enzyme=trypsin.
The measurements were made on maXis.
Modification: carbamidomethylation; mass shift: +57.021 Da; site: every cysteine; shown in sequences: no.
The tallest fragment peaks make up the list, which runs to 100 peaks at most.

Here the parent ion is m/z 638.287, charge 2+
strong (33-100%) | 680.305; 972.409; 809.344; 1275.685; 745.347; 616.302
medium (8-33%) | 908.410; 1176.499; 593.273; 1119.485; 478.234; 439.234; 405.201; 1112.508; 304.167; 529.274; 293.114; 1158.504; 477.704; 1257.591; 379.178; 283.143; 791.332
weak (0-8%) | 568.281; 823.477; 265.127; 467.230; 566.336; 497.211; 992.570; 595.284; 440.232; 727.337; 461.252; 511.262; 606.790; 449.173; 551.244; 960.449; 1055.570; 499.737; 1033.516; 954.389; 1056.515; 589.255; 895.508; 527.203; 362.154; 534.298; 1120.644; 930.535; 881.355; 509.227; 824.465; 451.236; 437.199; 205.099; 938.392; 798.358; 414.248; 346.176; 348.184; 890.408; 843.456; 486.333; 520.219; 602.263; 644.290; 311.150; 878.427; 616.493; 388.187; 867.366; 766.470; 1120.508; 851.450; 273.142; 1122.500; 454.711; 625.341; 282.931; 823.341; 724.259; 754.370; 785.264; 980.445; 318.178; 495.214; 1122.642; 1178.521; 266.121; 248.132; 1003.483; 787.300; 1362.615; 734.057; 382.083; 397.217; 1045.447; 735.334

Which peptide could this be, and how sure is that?
1. VGFYESDVM[+15.9949]GR: very strong

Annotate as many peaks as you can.
680.305 y6; 972.409 y8; 809.344 y7; 745.347 y7-64; 616.302 y6-64; 908.410 y8-64; 1176.499 y10; 593.273 y5; 1119.485 y9; 439.234 a4; 1112.508 y10-64; 304.167 b3; 529.274 y5-64; 293.114 int. YE; 1158.504 y10-18; 477.704 y8-18^2; 379.178 y3; 791.332 y7-18; 467.230 b4; 449.173 int. SDVM[+15.9949]; 551.244 y9-18^2; 954.389 y8-18; 362.154 y3-17; 205.099 int. GF; 414.248 y4-64; 980.445 b9-64